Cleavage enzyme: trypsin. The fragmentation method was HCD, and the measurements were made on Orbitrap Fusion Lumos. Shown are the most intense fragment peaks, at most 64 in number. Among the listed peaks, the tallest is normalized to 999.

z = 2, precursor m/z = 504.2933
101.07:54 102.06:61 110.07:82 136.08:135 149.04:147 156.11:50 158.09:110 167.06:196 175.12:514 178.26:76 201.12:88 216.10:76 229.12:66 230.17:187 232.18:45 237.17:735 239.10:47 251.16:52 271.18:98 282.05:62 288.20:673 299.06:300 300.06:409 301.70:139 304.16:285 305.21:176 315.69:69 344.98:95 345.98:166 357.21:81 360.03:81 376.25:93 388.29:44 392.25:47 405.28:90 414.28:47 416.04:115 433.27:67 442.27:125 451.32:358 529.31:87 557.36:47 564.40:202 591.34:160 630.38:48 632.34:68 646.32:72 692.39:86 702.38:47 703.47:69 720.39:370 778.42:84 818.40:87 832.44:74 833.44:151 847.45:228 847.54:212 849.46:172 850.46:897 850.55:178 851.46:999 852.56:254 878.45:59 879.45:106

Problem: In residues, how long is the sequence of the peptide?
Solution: 7 amino acid residues.

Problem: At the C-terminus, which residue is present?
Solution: R, that is, arginine.

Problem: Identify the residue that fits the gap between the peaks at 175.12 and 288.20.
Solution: Taking the difference yields 113.08, in agreement with leucine or isoleucine (L/I), residue mass 113.08.

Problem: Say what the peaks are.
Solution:
mz,ion
175.12,y1
288.20,y2
632.34,y6
376.25,b1
433.27,b2
591.34,b4
720.39,b5
158.09,y1-NH3
271.18,y2-NH3
702.38,b5-H2O
405.28,a2
692.39,a5
216.10,internal GAS
102.06,imm. E
305.21,cleaved tag

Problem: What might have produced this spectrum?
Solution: [TMTpro]-AGASELR
Probability correct: 95%
Alternatives: n/a

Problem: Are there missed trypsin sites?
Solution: No site was missed.

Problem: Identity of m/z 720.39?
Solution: The peak at m/z 720.39 is b5: the first 5 residues (AGASE), charge 1+.

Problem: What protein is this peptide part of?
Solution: Heat shock protein beta-2 (Hspb2, Q99PR8), residues 62 to 68.